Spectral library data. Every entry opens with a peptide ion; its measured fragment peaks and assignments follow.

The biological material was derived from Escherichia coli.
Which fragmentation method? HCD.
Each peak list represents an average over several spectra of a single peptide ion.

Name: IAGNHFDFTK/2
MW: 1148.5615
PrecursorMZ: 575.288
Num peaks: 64
101.0710 18 int AG-CO
102.0551 17
110.0714 100 H immonium
112.0871 11
115.0870 8
120.0810 77 F immonium
129.0662 8 int AG
129.1025 90 y(1)-H2O
130.0865 59 y(1)-NH3
136.0759 48
141.1027 10
143.1182 14
147.1130 86 y(1)
157.1338 48 a(2)
158.0923 13
159.0767 11
169.0975 8
169.1342 16
171.0766 7
171.1130 16
173.0923 11
173.1288 25
175.1191 58
183.1129 9
185.0928 11
185.1287 30 b(2)
187.0718 9
187.1449 8
197.1289 11
201.1234 23
204.1356 17
215.1397 17
216.0989 14
229.1179 11
230.1503 10 y(2)-H2O
242.1502 11 b(3)
248.1609 28 y(2)
249.1241 8 int FT
252.1094 8 int NH
258.1458 13
285.1351 9 int HF
309.1305 19 int GNH
352.1717 15
380.1672 14 int AGNH
395.2302 15 y(3)
397.6966 10 y(6)(2+)
400.1622 15 int HFD
465.2594 8
483.2290 9 y(8)(2+)
499.2425 9
510.2578 16 y(4)
518.7485 11 y(9)(2+)
519.2439 11 y(9)(2+) M+1
527.2396 13
554.2002 9
571.2259 17
625.2429 9
642.2625 23
657.3264 21 y(5)
755.3524 11 b(7)
789.3329 8
794.3886 12 y(6)
965.4547 11 y(8)
1036.4943 10 y(9)
Match confidence: 0.99

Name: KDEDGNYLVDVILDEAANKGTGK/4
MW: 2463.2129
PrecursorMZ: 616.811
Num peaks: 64
171.1132 7
175.1195 17
183.1131 5
183.1499 13
185.1285 12
185.1654 25
186.1247 6 y(2)-H2O
187.1083 33 y(2)-NH3
187.1446 18
197.1291 7
199.1811 21 int IL-CO
201.1239 13 int LD-CO
204.1350 18 y(2)
215.1389 14
217.0824 6
217.1376 12
226.1192 9 b(2)-H2O
227.1760 12 int IL
228.1345 14
229.1190 13 int LD
244.1301 12 b(2)
249.1604 10
286.1770 6
315.1730 6
316.1145 5 int DEA
329.1900 6 y(7)-H2O(2+)
342.2036 9 int ILD
358.1619 5 int LDE
362.2047 17 y(4)
389.1562 7
397.6700 9
399.2618 9
411.6678 9 b(7)(2+)
445.6994 6
488.1982 8 b(4)
490.2997 10 y(5)
495.7476 19 y(10)(2+)
545.2213 6 b(5)
552.2898 45 y(11)(2+)
604.3430 17 y(6)
608.8320 44 y(12)(2+)
624.2271 9
642.2377 31 b(6)-NH3
658.3659 22 y(13)(2+)
659.2641 61 b(6)
675.3815 26 y(7)
715.8795 51 y(14)(2+)
746.4175 32 y(8)
765.4141 49 y(15)(2+)
787.2873 7
794.3319 9 a(7)
804.3162 11 b(7)-H2O
805.3011 26 b(7)-NH3
822.3257 100 b(7)
857.4463 11 y(9)-H2O
875.4609 30 y(9)
918.3860 13 b(8)-NH3
935.4116 41 b(8)
973.4679 8 y(10)-NH3
990.4872 73 y(10)
1086.5533 8 y(11)-NH3
1103.5717 62 y(11)
1149.5076 14 b(10)
1216.6545 15 y(12)
Match confidence: 0.99

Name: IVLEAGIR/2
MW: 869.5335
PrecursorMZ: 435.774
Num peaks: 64
69.0705 2
70.0658 11
72.0814 44 V immonium
79.6693 2
79.6793 1
79.7045 2
83.0609 3
84.0449 4 E-H2O immonium
84.0813 3
86.0969 100 L/I immonium
87.0558 2
101.0712 4 int AG-CO
110.0715 5
120.0808 24
124.4645 3
124.4706 2
124.4759 2
124.4801 3
124.4856 2
124.4910 8
124.5046 6
124.5129 3
124.5192 5
124.5291 4
124.5393 6
124.5471 3
124.5531 4
129.0657 1 int AG
129.1023 5
130.0863 2
136.0755 5
147.1126 3
158.0922 3 y(1)-NH3
175.1188 15 y(1)
183.1490 2
185.1646 67 a(2)
197.1284 3
213.1594 27 b(2)
215.1388 5 int LE-CO
235.1185 5
243.1337 4 int LE
246.1234 9
247.1079 6
264.1337 4
274.1181 5
298.1760 2
301.7856 8
305.1603 3
316.1764 8
322.1867 4
328.1974 2 y(3)-NH3
345.2241 3 y(3)
399.2129 2
401.2137 2
416.2607 18 y(4)
417.2232 4
422.2590 1
426.2326 4
478.2768 10
479.2798 11
545.3032 10 y(5)
577.3461 2
578.3485 5
658.3874 15 y(6)
Match confidence: 0.99

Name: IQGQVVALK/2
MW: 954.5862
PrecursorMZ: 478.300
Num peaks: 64
69.0706 3
70.0659 15
72.0815 15 V immonium
74.0607 6
84.0450 5 Q-NH3 immonium
84.0814 8 K-NH3 immonium
86.0970 100 L/I immonium
101.0713 11 Q immonium
102.0553 6
110.0715 21
115.0869 3
120.0810 23
129.0660 5
129.1024 20 y(1)-H2O
130.0864 12 y(1)-NH3
131.1180 27
136.0758 13
143.1178 13
147.1128 26 y(1)
157.1336 4
158.0925 3
169.0609 4
171.1128 11
175.1190 11
185.1649 6
187.0713 3
187.1441 22
197.1285 3
199.1441 4
201.1236 4
203.1023 5
208.0967 6
215.1394 6
225.1232 9 b(2)-NH3
235.1193 4
242.1498 13 b(2)
244.1653 7
260.1968 11 y(2)
270.1815 4 int VVA
283.1439 5
285.1548 17 int GQV
297.1193 13
314.1457 6 int QGQ
322.6716 5
331.2338 19 y(3)
351.1669 4
356.1926 6
368.1931 6
381.2227 6
384.2249 5 int GQVV
396.1874 9
412.7526 9
430.3026 14 y(4)
432.2575 3
455.2617 7
495.2561 6
529.3714 6 y(5)
547.2838 5
565.3102 4
566.2947 4
644.3355 5
714.4488 24 y(7)
825.4823 8 y(8)-NH3
842.5088 6 y(8)
Match confidence: 0.99

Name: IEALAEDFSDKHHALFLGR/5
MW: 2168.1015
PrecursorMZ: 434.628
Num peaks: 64
155.0817 7
157.1339 16
158.0927 10 y(1)-NH3
173.0926 16
175.1194 29 y(1)
181.0612 5
183.1494 13
199.0718 6
200.1347 6
201.1238 9
207.1132 5 int FS-CO
209.1042 8 int HA
211.1443 11
215.1148 8 y(2)-NH3
215.1394 39 a(2)
227.0667 7 int ED-H2O
231.1248 21
232.1413 42 y(2)
233.1655 6
235.1081 42 int FS
243.1345 100 b(2)
245.0769 7 int ED
256.1662 5 int ALA
263.1029 6 int DF
275.1255 6 int HH
296.1611 9 b(3)-H2O
315.1748 17
316.1147 5 int AED
328.1984 6 y(3)-NH3
345.2252 54 y(3)
399.2613 16 a(4)
407.2403 26 y(7)(2+)
427.2562 19 b(4)
427.5676 7 y(11)(3+)
450.2106 8
475.7092 8
475.7718 20 y(8)(2+)
476.5908 14 y(12)(3+)
489.7081 5
492.2941 45 y(4)
498.2941 5 b(5)
511.2280 6
514.9329 14 y(13)(3+)
525.2261 10
539.8180 14 y(9)(2+)
551.9438 29
557.9478 5 y(14)(3+)
558.2759 8 y(14)(3+) M+1
567.7712 5
577.2835 5
581.7684 8
597.3396 8
597.8330 6
605.3778 53 y(5)
640.8478 38 y(11)(2+)
676.3165 5
676.4162 58 y(6)
712.3060 8
714.3841 12 y(12)(2+)
771.8955 11 y(13)(2+)
813.4750 37 y(7)
823.3374 14
841.3479 5
950.5363 12 y(8)
Match confidence: 0.99